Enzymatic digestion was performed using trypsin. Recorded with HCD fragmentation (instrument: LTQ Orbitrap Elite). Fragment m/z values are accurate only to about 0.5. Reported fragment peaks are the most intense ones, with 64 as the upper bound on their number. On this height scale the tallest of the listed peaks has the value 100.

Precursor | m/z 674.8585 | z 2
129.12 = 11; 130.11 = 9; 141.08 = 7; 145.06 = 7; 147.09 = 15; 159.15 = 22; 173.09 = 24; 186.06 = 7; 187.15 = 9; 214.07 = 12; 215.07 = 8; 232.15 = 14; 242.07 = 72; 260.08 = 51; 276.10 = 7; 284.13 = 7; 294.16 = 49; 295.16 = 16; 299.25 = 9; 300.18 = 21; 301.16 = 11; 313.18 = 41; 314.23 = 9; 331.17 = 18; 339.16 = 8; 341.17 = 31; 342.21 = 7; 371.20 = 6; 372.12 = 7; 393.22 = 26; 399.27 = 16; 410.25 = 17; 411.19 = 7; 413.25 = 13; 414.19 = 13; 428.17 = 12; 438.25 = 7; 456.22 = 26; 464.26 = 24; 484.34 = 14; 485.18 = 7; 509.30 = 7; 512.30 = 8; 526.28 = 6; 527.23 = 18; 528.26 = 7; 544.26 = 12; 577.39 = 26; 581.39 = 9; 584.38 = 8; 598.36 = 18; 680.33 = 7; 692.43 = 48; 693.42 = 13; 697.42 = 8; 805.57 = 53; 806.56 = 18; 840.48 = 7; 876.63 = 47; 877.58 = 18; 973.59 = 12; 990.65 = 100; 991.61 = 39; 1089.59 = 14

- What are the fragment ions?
  y1 at 147.09, y2 at 294.16, y3 at 393.22, y4 at 464.26, y5 at 577.39, y6 at 692.43, y7 at 805.57, y8 at 876.63, y9 at 990.65, y10 at 1089.59, b2 at 173.09, b3 at 260.08, b6 at 544.26, y1-H2O at 129.12, y2-H2O at 276.10, y9-NH3 at 973.59, b3-H2O at 242.07, b4-H2O at 341.17, b5-NH3 at 456.22, b6-H2O at 526.28, b6-NH3 at 527.23, a2 at 145.06, a3 at 232.15, a4 at 331.17, b6-NH3 iso1 at 528.26, y6 iso1 at 693.42, y7 iso1 at 806.56, y8 iso1 at 877.58, y9 iso1 at 991.61

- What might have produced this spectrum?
  DGSVNAIDLAVFK
Conf.: almost certain, 99%

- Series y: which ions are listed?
  y1, y2, y3, y4, y5, y6, y7, y8, y9 and y10.

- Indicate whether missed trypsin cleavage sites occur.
  No missed sites.

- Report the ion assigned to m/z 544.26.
  What appears at m/z 544.26 is b6, namely the first 6 residues (DGSVNA), charge 1+.

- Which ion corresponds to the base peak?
  Identity of m/z 990.65: y9 - the last 9 residues (NAIDLAVFK), charge 1+.